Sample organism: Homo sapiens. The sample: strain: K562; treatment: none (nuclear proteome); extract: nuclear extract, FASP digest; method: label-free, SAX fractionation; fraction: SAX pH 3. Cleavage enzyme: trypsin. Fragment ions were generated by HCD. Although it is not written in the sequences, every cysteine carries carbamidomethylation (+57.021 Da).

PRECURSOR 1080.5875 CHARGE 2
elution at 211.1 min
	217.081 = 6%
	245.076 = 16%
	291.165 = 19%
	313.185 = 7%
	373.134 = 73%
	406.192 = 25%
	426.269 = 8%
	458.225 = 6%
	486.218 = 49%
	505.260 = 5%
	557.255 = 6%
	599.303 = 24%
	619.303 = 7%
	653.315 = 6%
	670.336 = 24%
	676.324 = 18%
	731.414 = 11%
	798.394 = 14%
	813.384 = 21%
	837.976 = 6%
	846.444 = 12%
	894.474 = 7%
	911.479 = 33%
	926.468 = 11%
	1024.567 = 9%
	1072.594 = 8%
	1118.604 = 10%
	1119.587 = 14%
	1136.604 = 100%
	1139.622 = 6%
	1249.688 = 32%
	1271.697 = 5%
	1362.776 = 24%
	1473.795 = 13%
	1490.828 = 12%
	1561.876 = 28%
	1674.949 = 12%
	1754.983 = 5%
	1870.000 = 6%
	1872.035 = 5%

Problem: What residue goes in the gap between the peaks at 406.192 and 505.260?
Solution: The distance between the peaks is 99.068, which fits the residue mass of valine (V), 99.068.

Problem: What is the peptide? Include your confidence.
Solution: DEQILAQLLPLLHGNVN[+0.9840]GSK
Confidence in the match: confident

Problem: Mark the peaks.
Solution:
217.081: a2
245.076: b2
291.165: y3
313.185: LAQ internal
373.134: b3
406.192: y4
426.269: QILA internal
458.225: a4
486.218: b4
505.260: y5
599.303: b5
619.303: y6
653.315: b6-NH3
670.336: b6
676.324: y7
798.394: b7
813.384: y8
837.976: y16 2+
911.479: b8
926.468: y9
1024.567: b9
1119.587: y11-NH3
1136.604: y11
1249.688: y12
1362.776: y13
1473.795: y14-NH3
1490.828: y14
1561.876: y15
1674.949: y16
1754.983: b16
1870.000: b17

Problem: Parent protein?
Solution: Chromatin assembly factor 1 subunit A (CHAF1A, Q13111), residues 732 to 751.